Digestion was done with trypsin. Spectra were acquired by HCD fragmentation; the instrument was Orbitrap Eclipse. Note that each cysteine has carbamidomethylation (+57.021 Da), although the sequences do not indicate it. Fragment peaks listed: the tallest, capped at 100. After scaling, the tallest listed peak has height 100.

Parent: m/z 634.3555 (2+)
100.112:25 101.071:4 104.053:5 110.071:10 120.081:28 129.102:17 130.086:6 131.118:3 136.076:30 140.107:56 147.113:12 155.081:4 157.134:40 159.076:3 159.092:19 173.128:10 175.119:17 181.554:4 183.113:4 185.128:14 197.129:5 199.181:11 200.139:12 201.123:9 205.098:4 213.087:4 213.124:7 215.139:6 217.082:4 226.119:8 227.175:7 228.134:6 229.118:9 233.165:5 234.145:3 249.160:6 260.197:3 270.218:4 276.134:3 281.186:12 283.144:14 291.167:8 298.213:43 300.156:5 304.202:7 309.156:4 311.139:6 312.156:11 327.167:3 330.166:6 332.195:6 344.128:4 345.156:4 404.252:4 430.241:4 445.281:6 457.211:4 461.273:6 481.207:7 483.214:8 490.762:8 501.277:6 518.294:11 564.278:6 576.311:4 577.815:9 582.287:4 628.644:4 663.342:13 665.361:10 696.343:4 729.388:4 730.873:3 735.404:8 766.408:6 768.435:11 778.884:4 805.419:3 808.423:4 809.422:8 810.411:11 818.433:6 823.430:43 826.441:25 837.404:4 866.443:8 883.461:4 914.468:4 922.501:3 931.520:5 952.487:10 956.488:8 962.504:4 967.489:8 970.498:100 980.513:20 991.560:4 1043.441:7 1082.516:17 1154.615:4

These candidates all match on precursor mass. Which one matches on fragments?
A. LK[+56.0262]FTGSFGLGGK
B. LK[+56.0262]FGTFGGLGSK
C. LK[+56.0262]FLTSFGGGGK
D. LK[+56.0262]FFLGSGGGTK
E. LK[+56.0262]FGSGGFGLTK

Option B.

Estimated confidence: fairly high, 90%
Fragment ions:
- y1 +K, 147.113
- y2 +S, 234.145
- y3 +G, 291.167
- y4 +L, 404.252
- y5 +G, 461.273
- y6 +G, 518.294
- y7 +F, 665.361
- y8 +T, 766.408
- y9 +G, 823.430
- y10 +F, 970.498
- y11 +K[+56.0262], 1154.615
- y11++, 577.815
- b2 +LK[+56.0262], 298.213
- b3 +F, 445.281
- y1-H2O, 129.102
- y1-NH3, 130.086
- y9-H2O, 805.419
- y10-H2O, 952.487
- b2-NH3, 281.186
- a2, 270.218
- internal GGL, 228.134
- Imm-F, 120.081